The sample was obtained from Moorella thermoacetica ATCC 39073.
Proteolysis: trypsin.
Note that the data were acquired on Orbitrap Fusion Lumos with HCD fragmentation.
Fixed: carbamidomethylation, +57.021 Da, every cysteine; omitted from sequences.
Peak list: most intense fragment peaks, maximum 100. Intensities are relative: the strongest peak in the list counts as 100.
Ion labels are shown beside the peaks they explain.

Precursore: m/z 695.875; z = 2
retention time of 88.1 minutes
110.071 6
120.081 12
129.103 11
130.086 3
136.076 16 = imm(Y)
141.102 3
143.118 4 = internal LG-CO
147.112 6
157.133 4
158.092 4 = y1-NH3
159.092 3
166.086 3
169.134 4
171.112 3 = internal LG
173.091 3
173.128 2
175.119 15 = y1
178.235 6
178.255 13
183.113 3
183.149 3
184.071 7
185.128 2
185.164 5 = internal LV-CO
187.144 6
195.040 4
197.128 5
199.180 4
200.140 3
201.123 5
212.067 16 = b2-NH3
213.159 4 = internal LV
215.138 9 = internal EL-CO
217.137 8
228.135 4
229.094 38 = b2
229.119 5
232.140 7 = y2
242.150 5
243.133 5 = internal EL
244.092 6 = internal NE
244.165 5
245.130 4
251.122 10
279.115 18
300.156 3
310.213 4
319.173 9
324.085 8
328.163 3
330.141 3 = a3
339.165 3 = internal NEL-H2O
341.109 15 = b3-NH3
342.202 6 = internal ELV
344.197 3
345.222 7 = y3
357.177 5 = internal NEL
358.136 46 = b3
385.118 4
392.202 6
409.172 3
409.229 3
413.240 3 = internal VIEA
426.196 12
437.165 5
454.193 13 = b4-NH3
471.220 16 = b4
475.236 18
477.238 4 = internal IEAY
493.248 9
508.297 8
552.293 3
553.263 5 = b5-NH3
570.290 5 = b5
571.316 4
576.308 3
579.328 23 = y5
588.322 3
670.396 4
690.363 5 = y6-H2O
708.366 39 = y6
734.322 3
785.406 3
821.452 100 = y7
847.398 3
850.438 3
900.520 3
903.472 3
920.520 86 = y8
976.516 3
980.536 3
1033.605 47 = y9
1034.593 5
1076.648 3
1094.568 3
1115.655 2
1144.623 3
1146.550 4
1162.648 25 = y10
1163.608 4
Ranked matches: {"NNELVIEAYLGR": "very likely"}
PTMs: none; Monoisotopic mass: 1389.7252 Da; Explained intensity: 63%; Cleavages seen: 9 of 11; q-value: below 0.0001; Neutral mass: 1389.735 Da; Order taken from the database: A8-Y9